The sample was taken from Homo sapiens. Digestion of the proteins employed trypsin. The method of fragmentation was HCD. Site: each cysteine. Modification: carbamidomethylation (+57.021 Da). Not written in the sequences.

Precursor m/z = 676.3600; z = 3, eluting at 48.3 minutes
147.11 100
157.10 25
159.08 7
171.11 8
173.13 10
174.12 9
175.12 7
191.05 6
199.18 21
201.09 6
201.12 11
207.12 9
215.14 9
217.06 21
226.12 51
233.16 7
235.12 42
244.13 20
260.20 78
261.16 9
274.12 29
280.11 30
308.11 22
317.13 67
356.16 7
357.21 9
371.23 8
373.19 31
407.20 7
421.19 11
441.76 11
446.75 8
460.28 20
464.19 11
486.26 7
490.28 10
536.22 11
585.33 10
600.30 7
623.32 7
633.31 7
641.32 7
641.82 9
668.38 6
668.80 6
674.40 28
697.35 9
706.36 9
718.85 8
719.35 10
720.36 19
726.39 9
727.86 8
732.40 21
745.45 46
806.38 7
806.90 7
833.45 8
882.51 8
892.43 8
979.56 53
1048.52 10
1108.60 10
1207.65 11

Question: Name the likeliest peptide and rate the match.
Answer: {"(+43.01)-LCFLDKVEPHATIAEIK": "99%"}

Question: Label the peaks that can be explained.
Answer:
147.11: y1
157.10: b1
201.09: internal-AE
207.12: internal-PH-CO
215.14: internal-TI
235.12: internal-PH
244.13: internal-DK
260.20: y2
280.11: internal-CF-CO
308.11: internal-CF
317.13: b2
357.21: internal-LDK
371.23: y3-H2O
407.20: internal-PHAT
421.19: internal-CFL
441.76: y8(2+)
460.28: y4
464.19: b3
490.28: y9(2+)
536.22: internal-CFLD
633.31: b10-NH3(2+)
641.82: b10(2+)
668.38: y12(2+)
674.40: y6
718.85: b12-H2O(2+)
719.35: b12-NH3(2+)
727.86: b12(2+)
745.45: y7
882.51: y8
979.56: y9
1048.52: b8
1108.60: y10
1207.65: y11

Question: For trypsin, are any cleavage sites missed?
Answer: Missed cleavages: 1; C-terminal to K6.

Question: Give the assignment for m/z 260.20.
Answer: The ion observed at m/z 260.20 is y2. It represents the last 2 residues (IK), charge 1+.